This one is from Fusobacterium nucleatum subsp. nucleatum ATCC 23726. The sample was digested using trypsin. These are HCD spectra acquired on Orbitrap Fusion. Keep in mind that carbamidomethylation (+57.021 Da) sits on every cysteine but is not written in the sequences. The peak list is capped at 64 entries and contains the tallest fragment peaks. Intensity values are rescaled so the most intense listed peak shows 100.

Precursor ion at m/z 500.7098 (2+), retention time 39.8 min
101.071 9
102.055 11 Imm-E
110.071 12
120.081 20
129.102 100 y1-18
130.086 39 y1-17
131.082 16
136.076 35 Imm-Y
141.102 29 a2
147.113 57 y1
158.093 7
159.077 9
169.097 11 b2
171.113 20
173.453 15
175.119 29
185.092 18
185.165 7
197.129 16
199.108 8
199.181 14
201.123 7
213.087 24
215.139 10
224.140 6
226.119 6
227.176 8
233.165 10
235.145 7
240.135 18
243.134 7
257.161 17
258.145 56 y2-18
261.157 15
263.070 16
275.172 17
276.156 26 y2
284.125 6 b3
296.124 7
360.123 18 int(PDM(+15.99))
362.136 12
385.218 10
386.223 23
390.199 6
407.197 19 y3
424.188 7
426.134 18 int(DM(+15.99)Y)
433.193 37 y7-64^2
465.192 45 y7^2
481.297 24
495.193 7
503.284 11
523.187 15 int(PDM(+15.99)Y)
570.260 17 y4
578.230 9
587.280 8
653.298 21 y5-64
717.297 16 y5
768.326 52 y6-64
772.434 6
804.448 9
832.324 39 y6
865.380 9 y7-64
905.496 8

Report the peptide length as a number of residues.
8 residues long.

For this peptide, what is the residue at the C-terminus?
Lysine (K).

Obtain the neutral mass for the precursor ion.
999.405 Da, calculated as (m/z − 1.00728) × 2.

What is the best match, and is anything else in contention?
APDM(+15.99)YMEK, high